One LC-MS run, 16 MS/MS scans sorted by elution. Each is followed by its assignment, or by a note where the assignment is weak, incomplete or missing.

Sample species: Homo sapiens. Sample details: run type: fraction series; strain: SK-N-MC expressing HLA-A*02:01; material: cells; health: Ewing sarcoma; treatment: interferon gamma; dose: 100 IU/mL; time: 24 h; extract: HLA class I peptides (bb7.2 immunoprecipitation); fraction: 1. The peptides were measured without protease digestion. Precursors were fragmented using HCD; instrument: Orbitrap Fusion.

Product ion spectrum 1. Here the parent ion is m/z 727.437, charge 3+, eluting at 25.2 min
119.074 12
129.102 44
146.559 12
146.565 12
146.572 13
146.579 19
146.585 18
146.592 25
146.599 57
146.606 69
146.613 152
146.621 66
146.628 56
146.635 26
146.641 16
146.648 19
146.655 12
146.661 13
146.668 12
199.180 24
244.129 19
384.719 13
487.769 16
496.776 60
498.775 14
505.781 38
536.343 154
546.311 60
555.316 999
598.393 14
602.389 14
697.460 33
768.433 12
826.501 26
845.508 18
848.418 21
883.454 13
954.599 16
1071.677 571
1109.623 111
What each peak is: none
Top candidate: no reliable match
Measured neutral mass: 2179.289 Da

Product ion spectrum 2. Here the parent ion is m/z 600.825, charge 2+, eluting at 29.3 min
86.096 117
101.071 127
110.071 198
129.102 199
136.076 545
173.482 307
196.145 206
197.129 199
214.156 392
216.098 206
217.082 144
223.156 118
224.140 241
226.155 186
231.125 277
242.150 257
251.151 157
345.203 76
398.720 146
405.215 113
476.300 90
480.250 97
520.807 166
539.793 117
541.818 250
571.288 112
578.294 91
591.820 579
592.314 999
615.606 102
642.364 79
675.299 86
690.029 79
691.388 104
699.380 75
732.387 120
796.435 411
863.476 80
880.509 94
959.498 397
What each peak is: y5+ = 571.288, y6+ = 699.380, y7+ = 796.435, y7++ = 398.720, y8+ = 959.498, y8++ = 480.250, b2+ = 242.150, b3+ = 405.215, b7+ = 880.509, y2-H2O+ = 216.098, y2-NH3+ = 217.082, b2-H2O+ = 224.140, b7-NH3+ = 863.476, b9-NH3++ = 539.793, a1+ = 101.071, a2+ = 214.156, precursor-H2O++ = 591.820, precursor-NH3++ = 592.314, HL-CO internal = 223.156, PK internal = 226.155, HL internal = 251.151, PKHL internal = 476.300, PKHLSQ internal = 691.388, immonium L/I = 86.096, immonium H = 110.071, immonium Y = 136.076
Top candidate: QLYPKHLSQS (highly likely)
Explained intensity: 73%
Source protein: Transmembrane protein 214 (TMEM214, Q6NUQ4)
Residues: 405-414
Measured neutral mass: 1199.635 Da

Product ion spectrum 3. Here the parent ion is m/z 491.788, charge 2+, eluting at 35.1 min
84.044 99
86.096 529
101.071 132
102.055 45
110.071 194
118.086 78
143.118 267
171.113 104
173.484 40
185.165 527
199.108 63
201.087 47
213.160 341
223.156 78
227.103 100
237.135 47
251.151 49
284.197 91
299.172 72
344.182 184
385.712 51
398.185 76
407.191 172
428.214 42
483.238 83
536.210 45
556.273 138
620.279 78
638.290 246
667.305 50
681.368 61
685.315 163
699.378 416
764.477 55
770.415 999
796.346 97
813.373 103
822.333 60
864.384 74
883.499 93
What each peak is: y6+ = 699.378, y7+ = 770.415, y7++ = 385.712, y8+ = 883.499, b2+ = 213.160, b3+ = 284.197, b7+ = 764.477, y2-H2O+ = 201.087, y4-H2O+ = 428.214, y6-H2O+ = 681.368, a2+ = 185.165, immonium E-H2O = 84.044, immonium L/I = 86.096, immonium Q = 101.071, immonium E = 102.055
Top candidate: VIAPRVQEA (highly likely)
Explained intensity: 57%
Source protein: Cortactin-binding protein 2 (CTTNBP2, Q8WZ74)
Residues: 1361-1369
Measured neutral mass: 981.561 Da
Likely also present: GLQEGTHEL [z=2] - b2+ = 171.113, b3+ = 299.172, y5+ = 556.273, y6+ = 685.315, y7+ = 813.373

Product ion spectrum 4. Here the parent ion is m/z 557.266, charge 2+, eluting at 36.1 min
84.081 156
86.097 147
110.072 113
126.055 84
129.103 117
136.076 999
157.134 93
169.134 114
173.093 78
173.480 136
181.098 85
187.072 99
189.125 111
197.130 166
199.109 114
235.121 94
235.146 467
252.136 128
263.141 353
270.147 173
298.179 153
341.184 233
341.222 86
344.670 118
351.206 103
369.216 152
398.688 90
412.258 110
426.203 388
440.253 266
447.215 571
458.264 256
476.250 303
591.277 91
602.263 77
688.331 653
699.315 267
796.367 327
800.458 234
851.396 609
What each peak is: y4+ = 476.250, y5+ = 591.277, y6+ = 688.331, y6++ = 344.670, y7+ = 851.396, b2+ = 263.141, b3+ = 426.203, y2-H2O+ = 173.093, a2+ = 235.146, immonium Y = 136.076
Top candidate: YVYPDERTA (highly likely)
Explained intensity: 46%
Source protein: Histone-lysine N-methyltransferase SETD7 (SETD7, Q8WTS6)
Residues: 146-154
Measured neutral mass: 1112.517 Da

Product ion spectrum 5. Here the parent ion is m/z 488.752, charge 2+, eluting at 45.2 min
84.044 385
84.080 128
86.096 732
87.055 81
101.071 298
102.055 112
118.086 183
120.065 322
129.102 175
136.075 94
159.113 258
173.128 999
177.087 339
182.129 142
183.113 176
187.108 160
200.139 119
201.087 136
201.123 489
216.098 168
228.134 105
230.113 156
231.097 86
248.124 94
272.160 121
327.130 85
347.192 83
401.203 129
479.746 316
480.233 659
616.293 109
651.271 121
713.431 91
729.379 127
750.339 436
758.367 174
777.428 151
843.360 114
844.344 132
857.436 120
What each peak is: y1+ = 120.065, y2+ = 248.124, b2+ = 201.123, b3+ = 272.160, b4+ = 401.203, b6+ = 616.293, b7+ = 729.379, b8+ = 857.436, y1-H2O+ = 102.055, y2-H2O+ = 230.113, y2-NH3+ = 231.097, y7-H2O+ = 758.367, b2-H2O+ = 183.113, a2+ = 173.128, precursor-H2O++ = 479.746, precursor-NH3++ = 480.233, AE internal = 201.087, SQ internal = 216.098, immonium E-H2O = 84.044, immonium L/I = 86.096, immonium Q = 101.071
Top candidate: SLAESQLQT (almost certain)
Explained intensity: 66%
Source protein: Signal transducer and activator of transcription 3 (STAT3, P40763)
Residues: 269-277
Measured neutral mass: 975.489 Da

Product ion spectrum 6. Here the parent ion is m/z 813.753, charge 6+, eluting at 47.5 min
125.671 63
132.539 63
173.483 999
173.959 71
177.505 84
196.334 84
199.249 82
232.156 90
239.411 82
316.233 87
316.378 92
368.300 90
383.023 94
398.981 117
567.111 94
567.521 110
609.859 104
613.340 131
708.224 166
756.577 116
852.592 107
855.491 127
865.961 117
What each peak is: none
Top candidate: unknown
Measured neutral mass: 4876.474 Da

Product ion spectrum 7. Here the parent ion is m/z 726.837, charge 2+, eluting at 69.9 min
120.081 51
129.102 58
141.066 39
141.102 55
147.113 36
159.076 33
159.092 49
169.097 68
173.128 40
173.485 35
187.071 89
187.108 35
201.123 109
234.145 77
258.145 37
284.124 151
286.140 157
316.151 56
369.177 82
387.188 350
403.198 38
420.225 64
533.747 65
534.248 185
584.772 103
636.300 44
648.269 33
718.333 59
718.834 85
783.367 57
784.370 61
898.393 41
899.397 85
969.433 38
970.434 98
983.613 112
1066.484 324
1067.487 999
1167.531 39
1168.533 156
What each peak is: none
Top candidate: unidentified
Measured neutral mass: 1451.659 Da

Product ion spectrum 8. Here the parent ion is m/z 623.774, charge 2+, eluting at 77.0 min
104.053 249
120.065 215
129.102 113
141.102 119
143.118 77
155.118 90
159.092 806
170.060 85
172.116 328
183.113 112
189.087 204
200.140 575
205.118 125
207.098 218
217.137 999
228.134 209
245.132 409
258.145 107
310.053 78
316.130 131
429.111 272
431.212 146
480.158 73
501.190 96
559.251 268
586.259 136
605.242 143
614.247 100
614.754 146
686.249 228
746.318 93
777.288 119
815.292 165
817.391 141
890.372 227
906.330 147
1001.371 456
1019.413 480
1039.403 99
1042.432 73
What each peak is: none
Top candidate: no reliable match
Measured neutral mass: 1245.533 Da

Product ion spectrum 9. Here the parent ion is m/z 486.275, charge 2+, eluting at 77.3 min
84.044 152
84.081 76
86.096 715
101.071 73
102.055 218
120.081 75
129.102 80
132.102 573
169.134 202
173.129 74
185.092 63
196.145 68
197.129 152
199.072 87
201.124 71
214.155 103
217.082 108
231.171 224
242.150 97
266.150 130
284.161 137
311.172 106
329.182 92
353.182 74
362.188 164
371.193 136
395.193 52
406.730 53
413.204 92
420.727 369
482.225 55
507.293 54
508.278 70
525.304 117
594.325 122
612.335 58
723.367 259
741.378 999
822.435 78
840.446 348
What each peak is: y1+ = 132.102, y2+ = 231.171, b2+ = 242.150, b3+ = 329.182, b5+ = 525.304, b6+ = 612.335, b7+ = 741.378, b8+ = 840.446, b3-H2O+ = 311.172, b5-H2O+ = 507.293, b5-NH3+ = 508.278, b6-H2O+ = 594.325, b7-H2O+ = 723.367, b8-H2O+ = 822.435, a1+ = 101.071, a2+ = 214.155, PV-CO internal = 169.134, IS-CO internal = 173.129, SP internal = 185.092, PV internal = 197.129, SE-H2O internal = 199.072, IS internal = 201.124, SE internal = 217.082, SPV-H2O internal = 266.150, SPV internal = 284.161, SPVS internal = 371.193, PVSE internal = 413.204, immonium E-H2O = 84.044, immonium L/I = 86.096, immonium E = 102.055
Top candidate: QISPVSEVL (almost certain)
Explained intensity: 84%
Source protein: Protein PRR14L (PRR14L, Q5THK1)
Residues: 580-588
Measured neutral mass: 970.535 Da

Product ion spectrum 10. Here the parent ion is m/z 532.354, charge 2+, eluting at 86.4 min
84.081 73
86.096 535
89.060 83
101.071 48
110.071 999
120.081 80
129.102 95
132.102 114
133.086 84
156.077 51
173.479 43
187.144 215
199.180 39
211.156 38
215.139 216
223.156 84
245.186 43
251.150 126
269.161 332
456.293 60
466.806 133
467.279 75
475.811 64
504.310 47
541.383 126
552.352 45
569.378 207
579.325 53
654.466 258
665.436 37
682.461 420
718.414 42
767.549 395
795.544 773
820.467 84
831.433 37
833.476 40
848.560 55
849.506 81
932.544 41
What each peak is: y1+ = 132.102, y2+ = 269.161, y8++ = 475.811, b4+ = 456.293, b5+ = 569.378, b6+ = 682.461, b7+ = 795.544, b8++ = 466.806, y2-H2O+ = 251.150, b5-NH3+ = 552.352, b6-NH3+ = 665.436, a5+ = 541.383, a6+ = 654.466, a7+ = 767.549, immonium L/I = 86.096, immonium H = 110.071
Top candidate: LSRVLIIHL (highly likely)
Explained intensity: 73%
Source protein: Ubiquitin carboxyl-terminal hydrolase 29 (USP29, Q9HBJ7)
Residues: 503-511
Measured neutral mass: 1062.693 Da

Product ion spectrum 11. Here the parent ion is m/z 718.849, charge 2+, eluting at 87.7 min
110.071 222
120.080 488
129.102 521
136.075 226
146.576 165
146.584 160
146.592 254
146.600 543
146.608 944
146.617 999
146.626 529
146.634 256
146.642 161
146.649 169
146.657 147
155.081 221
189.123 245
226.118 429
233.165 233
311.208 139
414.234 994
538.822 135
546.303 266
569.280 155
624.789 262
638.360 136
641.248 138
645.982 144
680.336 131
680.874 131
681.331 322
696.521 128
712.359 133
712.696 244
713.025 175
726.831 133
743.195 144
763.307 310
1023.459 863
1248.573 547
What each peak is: none
Top candidate: unassigned
Measured neutral mass: 1435.683 Da

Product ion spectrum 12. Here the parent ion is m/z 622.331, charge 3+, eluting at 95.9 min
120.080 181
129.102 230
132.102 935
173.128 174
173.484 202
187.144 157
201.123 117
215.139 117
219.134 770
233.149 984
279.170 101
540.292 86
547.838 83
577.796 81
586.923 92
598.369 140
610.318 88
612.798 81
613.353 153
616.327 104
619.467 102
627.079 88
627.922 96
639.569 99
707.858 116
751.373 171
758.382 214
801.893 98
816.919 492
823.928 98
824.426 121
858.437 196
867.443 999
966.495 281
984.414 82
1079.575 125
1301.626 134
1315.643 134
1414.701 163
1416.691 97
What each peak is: none
Top candidate: unknown
Measured neutral mass: 1863.971 Da

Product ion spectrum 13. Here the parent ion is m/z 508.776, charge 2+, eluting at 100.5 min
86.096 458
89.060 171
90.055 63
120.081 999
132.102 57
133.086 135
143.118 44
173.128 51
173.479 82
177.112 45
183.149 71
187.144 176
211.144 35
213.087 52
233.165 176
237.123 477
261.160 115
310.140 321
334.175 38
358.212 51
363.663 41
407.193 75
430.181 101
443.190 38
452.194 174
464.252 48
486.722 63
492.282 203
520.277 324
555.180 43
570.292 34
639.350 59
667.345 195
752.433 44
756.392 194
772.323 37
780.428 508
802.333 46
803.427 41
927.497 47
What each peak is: y1+ = 90.055, y2+ = 237.123, y7+ = 756.392, b2+ = 261.160, b3+ = 358.212, b5+ = 570.292, b6+ = 667.345, b7+ = 780.428, b8+ = 927.497, a2+ = 233.165, a6+ = 639.350, a7+ = 752.433, LP-CO internal = 183.149, LP internal = 211.144, PD internal = 213.087, PPD internal = 310.140, PPDP internal = 407.193, PPDPI internal = 520.277, immonium L/I = 86.096, immonium F = 120.081
Top candidate: FLPPDPIFA (highly likely)
Explained intensity: 72%
Source protein: Integral membrane protein DGCR2/IDD (DGCR2, P98153)
Residues: 214-222
Measured neutral mass: 1015.537 Da

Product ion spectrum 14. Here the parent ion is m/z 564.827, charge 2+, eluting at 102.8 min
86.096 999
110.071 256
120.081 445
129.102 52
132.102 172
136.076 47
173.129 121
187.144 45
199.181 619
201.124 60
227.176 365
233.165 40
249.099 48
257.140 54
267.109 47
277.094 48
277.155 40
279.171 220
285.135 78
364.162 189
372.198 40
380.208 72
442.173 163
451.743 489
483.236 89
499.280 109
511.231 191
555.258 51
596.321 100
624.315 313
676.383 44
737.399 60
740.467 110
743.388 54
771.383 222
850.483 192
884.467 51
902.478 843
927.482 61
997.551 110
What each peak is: y1+ = 132.102, y2+ = 279.171, y5+ = 676.383, y7+ = 902.478, y7++ = 451.743, b2+ = 227.176, b6+ = 737.399, b7+ = 850.483, b8+ = 997.551, b8++ = 499.280, y7-H2O+ = 884.467, a2+ = 199.181, EH-H2O internal = 249.099, HF-CO internal = 257.140, EH internal = 267.109, HF internal = 285.135, PEH internal = 364.162, PEHF internal = 511.231, PEHFL internal = 624.315, PEHFLF internal = 771.383, immonium L/I = 86.096, immonium H = 110.071, immonium F = 120.081
Top candidate: LLPEHFLFL (highly likely)
Explained intensity: 84%
Source protein: Signal transducer and activator of transcription 6 (STAT6, P42226)
Residues: 469-477
Measured neutral mass: 1127.639 Da

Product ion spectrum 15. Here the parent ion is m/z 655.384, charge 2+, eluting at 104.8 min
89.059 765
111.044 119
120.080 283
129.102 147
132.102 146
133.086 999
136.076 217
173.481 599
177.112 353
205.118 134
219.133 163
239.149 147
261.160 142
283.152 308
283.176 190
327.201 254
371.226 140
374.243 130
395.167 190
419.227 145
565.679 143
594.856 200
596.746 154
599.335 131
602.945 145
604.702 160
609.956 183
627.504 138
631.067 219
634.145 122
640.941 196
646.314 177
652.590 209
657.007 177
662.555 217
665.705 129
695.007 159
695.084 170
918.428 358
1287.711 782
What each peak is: none
Top candidate: no peptide assigned
Measured neutral mass: 1308.753 Da

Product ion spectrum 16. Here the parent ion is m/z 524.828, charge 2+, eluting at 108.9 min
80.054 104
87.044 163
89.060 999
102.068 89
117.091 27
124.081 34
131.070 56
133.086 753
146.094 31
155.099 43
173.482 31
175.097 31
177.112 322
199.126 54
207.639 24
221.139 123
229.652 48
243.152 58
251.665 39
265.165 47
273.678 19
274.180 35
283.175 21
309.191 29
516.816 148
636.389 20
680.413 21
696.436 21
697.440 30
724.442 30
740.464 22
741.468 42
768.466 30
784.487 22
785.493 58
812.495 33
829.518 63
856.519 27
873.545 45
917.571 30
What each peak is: none
Top candidate: none found
Measured neutral mass: 1047.641 Da